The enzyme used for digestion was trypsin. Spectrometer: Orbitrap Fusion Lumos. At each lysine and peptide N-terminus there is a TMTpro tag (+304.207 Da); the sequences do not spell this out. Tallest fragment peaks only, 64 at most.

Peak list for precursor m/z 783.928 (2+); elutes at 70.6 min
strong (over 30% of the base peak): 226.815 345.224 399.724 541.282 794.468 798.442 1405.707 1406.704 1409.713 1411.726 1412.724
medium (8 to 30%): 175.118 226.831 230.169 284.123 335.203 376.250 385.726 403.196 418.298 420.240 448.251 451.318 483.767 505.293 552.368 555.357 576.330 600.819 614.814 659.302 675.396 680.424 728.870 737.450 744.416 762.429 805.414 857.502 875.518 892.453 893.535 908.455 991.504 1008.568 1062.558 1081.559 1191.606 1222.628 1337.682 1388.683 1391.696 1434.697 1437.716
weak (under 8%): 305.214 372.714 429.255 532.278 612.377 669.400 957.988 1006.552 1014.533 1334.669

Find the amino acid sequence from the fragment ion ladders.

The precursor at m/z 783.928 with charge 2+ has a neutral mass of 1565.841 Da.

y series | from C-terminus | start H2O + H+ (19.018):
y1 175.118: +156.100 = R
y3 345.224: +170.106 = a gap that may be A + V, or G + L/I (this step gives no order)
y? 805.414: +460.190 = a gap, left open
y? 892.453: +87.039 = S
y? 1062.558: +170.105 = a gap that may be A + V, or G + L/I (this step gives no order)
y? 1191.606: +129.048 = E
Delta mass, final y ion to intact peptide (MH+): 375.24 = A with the terminal +304.21

For the b series, read from the N-terminus and start from a proton (1.007):
b1 376.250: +375.243 = A with the terminal +304.21
b2 505.293: +129.043 = E
b3 576.330: +71.037 = A
b4 675.396: +99.066 = V
b5 762.429: +87.033 = S
b6 875.518: +113.089 = L/I
b7 1006.552: +131.034 = M
b9 1222.628: +216.076 = a gap that may be C + L/I, or D + T, or E + S (this step gives no order)
MH+ less water exceeds the last b ion by 326.21, corresponding to a gap, left open

The steps fix AEAVSLM<216.076><170.106>R, where a mass stands for residues that they leave open. L stands for leucine or isoleucine, which have the same mass.

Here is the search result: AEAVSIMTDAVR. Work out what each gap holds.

216.076 Da is TD, whose residues add up to 216.075.
170.106 Da is AV, whose residues add up to 170.106.
Whole peptide: calculated 1565.841 Da, measured 1565.841.

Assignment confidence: 99%
Ions assigned:
  175.118 y1+
  305.214 tag ion
  345.224 y3+
  376.250 b1+
  505.293 b2+
  576.330 b3+
  675.396 b4+
  744.416 b5-H2O+
  762.429 b5+
  805.414 y7+
  857.502 b6-H2O+
  875.518 b6+
  892.453 y8+
  1006.552 b7+
  1062.558 y10+
  1191.606 y11+
  1222.628 b9+